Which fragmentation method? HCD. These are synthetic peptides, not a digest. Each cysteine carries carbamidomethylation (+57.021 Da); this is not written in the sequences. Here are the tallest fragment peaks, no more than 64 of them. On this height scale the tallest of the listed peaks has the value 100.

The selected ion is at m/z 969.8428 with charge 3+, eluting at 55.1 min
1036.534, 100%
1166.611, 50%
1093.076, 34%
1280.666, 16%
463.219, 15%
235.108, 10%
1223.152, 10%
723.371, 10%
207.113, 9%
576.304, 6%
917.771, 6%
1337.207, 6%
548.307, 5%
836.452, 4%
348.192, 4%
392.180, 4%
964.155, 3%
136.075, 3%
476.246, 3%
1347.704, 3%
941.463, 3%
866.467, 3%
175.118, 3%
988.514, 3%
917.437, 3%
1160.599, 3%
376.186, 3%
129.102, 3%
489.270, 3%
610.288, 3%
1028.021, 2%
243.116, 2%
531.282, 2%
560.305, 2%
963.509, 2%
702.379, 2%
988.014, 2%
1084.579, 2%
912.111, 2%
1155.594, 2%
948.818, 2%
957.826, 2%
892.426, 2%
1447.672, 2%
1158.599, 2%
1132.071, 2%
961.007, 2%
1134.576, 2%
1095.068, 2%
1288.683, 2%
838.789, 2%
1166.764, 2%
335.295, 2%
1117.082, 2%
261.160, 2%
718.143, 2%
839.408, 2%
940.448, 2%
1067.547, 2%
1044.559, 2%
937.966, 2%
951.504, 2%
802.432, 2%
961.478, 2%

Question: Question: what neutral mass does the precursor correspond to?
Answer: 2906.507 Da, i.e. (m/z − 1.00728) × 3.

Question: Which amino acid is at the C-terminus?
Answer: R, that is, arginine.

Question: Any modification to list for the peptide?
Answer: The answer is no.

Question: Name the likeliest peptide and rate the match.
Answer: {"AYLDIFLPNEQSIRIEIITSDTAER": "firm, 99%"}

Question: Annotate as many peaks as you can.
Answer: y1 = 175.118 | y4 = 476.246 | y12++ = 702.379 | y14++ = 802.432 | y15++ = 866.467 | y17++ = 988.014 | y18++ = 1036.534 | y19++ = 1093.076 | y20++ = 1166.611 | y21++ = 1223.152 | y22++ = 1280.666 | y23++ = 1337.207 | b2 = 235.108 | b3 = 348.192 | b4 = 463.219 | b5 = 576.304 | b6 = 723.371 | b7 = 836.452 | y18-NH3++ = 1028.021 | a2 = 207.113 | a5 = 548.307 | int(IF) = 261.160 | int(DIF) = 376.186 | int(YLD) = 392.180 | int(LDIF) = 489.270 | Y immonium = 136.075 | y17++ isotope = 988.514

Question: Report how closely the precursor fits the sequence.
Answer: The theoretical m/z is 969.8415, which gives an error of +1.4 ppm.

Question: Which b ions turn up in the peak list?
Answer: b2, b3, b4, b5, b6 and b7.

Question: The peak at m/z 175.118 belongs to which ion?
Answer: m/z 175.118 is labelled y1, which refers to the last residue (R), charge 1+.